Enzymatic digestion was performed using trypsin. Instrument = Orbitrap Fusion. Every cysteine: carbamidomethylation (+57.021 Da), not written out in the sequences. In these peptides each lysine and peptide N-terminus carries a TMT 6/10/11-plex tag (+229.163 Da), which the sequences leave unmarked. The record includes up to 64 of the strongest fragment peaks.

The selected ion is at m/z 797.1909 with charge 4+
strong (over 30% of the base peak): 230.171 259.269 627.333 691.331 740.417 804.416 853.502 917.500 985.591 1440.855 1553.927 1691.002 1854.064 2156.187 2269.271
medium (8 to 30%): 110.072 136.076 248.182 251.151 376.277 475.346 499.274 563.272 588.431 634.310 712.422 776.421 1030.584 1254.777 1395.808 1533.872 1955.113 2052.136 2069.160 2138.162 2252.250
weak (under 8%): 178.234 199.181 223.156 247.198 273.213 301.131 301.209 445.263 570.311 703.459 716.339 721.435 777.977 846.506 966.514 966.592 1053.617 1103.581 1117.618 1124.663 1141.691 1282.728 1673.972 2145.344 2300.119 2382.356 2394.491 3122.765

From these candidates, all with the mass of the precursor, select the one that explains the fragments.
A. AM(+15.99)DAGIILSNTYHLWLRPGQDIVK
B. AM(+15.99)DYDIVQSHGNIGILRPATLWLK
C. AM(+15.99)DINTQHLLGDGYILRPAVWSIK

Option A.

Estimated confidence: very strong
Peak identities: 804.416 -> b6; 1691.002 -> y12; 691.331 -> b5; 1440.855 -> y10; 2156.187 -> y16; 740.417 -> b6-CH4SO; 917.500 -> b7; 2269.271 -> y17; 627.333 -> b5-CH4SO; 1854.064 -> y13; 985.591 -> y7; 853.502 -> b7-CH4SO; 230.171 -> tag ion; 376.277 -> y1; 110.072 -> imm H; 588.431 -> y3; 1955.113 -> y14; 2069.160 -> y15; 1254.777 -> y9; 712.422 -> y10-NH3 2+; 2138.162 -> y16-H2O; 563.272 -> b3; 776.421 -> a6; 2252.250 -> y17-NH3; 475.346 -> y2; 499.274 -> b3-CH4SO; 1030.584 -> b8; 136.076 -> imm Y; 634.310 -> b4; 251.151 -> int HL; 2052.136 -> y15-NH3; 1141.691 -> y8; 2382.356 -> y18; 1124.663 -> y8-NH3; 223.156 -> int HL-CO; 301.131 -> int YH; 273.213 -> a1; 1117.618 -> b9; 966.592 -> b8-CH4SO; 703.459 -> y4; 301.209 -> b1; 570.311 -> b4-CH4SO; 1673.972 -> y12-NH3; 1053.617 -> b9-CH4SO